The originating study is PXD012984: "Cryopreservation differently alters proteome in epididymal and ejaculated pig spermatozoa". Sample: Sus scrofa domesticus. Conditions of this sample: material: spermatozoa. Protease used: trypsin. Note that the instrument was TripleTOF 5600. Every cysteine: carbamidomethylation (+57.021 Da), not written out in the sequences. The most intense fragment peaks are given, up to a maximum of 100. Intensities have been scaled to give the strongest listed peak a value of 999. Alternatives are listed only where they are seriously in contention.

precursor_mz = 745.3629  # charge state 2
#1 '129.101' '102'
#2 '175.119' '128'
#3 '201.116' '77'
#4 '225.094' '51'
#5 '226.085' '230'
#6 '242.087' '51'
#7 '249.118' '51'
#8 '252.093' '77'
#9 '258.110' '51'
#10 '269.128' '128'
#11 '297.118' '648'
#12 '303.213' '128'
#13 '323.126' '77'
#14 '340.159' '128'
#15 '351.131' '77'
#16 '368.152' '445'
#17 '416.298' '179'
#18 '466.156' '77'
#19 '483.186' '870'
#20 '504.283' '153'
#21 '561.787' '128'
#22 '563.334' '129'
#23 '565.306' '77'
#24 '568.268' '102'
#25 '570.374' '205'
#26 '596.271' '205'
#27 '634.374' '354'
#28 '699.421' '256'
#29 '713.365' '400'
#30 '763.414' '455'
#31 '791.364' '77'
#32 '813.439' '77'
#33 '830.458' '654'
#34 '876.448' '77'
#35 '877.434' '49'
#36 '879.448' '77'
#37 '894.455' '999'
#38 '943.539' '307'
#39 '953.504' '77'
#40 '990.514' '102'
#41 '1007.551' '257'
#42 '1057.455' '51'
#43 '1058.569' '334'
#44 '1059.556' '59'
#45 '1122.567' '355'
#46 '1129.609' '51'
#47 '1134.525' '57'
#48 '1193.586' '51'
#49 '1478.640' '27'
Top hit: (pyro)-QNAADIMEAM(ox)LKR
Confidence: secure
Chemical formula: C61H104N18O21S2; Matched intensity: 83%; From protein: A-kinase anchoring protein 4 (AKAP4, A0A286ZWH7); Protein positions: 423-435; Protein's organism: Sus scrofa; Order not fixed by the main ion series: Q1-N2
Peak identities: y7 894.455 | b5 483.186 | y7-CH4SO 830.458 | b3 297.118 | y6 763.414 | b4 368.152 | prec-CH4SO++ 713.365 | y9 1122.567 | y5 634.374 | y9-CH4SO 1058.569 | y8-CH4SO 943.539 | y8 1007.551 | b2 226.085 | b6 596.271 | y5-CH4SO 570.374 | y3 416.298 | y4 563.334 | y1 175.119 | a3 269.128 | y2 303.213 | y9++ 561.787 | y8-NH3 990.514 | b4-NH3 351.131 | b5-NH3 466.156 | y7-H2O 876.448 | int AAD 258.110 | y10-CH4SO 1129.609 | y10 1193.586 | y7-NH3 877.434